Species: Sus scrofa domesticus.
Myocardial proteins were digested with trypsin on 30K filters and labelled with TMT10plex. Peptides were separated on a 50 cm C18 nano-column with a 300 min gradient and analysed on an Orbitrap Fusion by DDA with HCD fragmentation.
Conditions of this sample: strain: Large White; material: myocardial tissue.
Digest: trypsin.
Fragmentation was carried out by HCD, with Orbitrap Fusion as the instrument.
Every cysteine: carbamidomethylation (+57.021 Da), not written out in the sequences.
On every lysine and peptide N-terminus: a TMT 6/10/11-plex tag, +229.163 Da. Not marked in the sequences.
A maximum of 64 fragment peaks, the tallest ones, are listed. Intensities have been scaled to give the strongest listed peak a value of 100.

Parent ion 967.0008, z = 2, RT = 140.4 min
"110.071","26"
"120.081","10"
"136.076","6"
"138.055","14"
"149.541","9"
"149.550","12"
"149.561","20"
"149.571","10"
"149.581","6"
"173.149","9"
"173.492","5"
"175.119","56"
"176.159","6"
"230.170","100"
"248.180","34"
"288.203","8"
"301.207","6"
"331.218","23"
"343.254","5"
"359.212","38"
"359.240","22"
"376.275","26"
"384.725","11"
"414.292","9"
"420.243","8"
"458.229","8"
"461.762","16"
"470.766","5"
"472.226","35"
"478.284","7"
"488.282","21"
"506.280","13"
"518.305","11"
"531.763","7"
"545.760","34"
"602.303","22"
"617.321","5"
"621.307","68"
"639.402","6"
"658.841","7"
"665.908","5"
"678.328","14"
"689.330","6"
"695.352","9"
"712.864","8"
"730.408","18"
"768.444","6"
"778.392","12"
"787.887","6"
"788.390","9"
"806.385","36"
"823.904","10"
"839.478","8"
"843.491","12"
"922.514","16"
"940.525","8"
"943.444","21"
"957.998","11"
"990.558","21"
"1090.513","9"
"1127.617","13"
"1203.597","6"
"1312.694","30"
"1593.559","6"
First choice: EFN(deam)GQHFILEEAIR (prob. 0.99)
Molecular formula: C85[13C]4H134N21[15N]O26 | Error: -3.8 ppm | Intensity explained: 65% | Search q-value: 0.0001
Fragment assignments:
110.071: immonium H
120.081: immonium F
175.119: y1
230.170: cleaved tag
288.203: y2
331.218: a1
359.212: b1
359.240: y3
478.284: a2
488.282: y4
506.280: b2
545.760: b7(2+)
602.303: b8(2+)
617.321: y5
621.307: b3
658.841: b9(2+)
678.328: b4
730.408: y6
778.392: a5
787.887: b11(2+)
788.390: b11(2+)+i
806.385: b5
843.491: y7
943.444: b6
957.998: parent-H2O(2+)
990.558: y8
1090.513: b7
1127.617: y9
1203.597: b8
1312.694: y11